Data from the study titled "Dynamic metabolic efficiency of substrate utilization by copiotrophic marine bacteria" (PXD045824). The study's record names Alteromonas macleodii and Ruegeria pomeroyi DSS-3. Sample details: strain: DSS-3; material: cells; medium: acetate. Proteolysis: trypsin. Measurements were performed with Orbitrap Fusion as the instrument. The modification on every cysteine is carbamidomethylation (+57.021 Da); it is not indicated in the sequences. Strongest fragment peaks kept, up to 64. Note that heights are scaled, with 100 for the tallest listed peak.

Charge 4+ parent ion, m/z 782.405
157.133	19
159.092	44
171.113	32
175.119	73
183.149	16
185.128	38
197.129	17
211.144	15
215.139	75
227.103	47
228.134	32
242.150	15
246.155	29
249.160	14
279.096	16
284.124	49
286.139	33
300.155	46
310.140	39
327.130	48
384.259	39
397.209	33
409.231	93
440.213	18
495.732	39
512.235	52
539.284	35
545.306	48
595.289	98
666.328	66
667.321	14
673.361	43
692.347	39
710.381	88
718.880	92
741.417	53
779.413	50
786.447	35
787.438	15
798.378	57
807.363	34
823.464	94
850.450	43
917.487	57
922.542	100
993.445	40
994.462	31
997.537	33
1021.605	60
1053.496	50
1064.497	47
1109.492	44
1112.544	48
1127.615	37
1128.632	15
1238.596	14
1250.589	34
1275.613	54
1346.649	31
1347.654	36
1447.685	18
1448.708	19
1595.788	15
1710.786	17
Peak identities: 157.133 (int(AL-CO)); 175.119 (y1); 185.128 (int(AL)); 197.129 (int(VP)); 227.103 (int(PE)); 242.150 (int(LAG)); 279.096 (int(YD)); 284.124 (int(PEG)); 300.155 (int(EGL)); 327.130 (int(PND)); 384.259 (b4); 397.209 (int(PEGL)); 409.231 (y3); 440.213 (int(PNDL)); 512.235 (int(PEGLD)); 539.284 (int(PNDLV)); 595.289 (y5); 666.328 (y6); 710.381 (b7); 779.413 (y7); 823.464 (b8); 850.450 (y8); 917.487 (b18-H2O++); 922.542 (b9); 997.537 (y9); 1021.605 (b10); 1053.496 (y19++); 1112.544 (y10); 1275.613 (y11); 1346.649 (y12); 1347.654 (y12 M+1); 1447.685 (y13)
ID: KALAPNDLVVPEGLDFTAYDFALAGEPHR (confident, 99%)
Mods: none
Chemical formula: C143H216N36O43
Theoretical neutral mass: 3125.5822 Da
Matched intensity: 58%
From protein: Uncharacterized protein (SPO0355, Q5LXD5)
Species: Ruegeria pomeroyi
Probably co-isolated: GIDYITDMPPDPIMIQGLEAR [z=3] - 171.113 (b2); 246.155 (y2); 286.139 (b3); 545.306 (y5); 673.361 (y6); 786.447 (y7); 1127.615 (y10)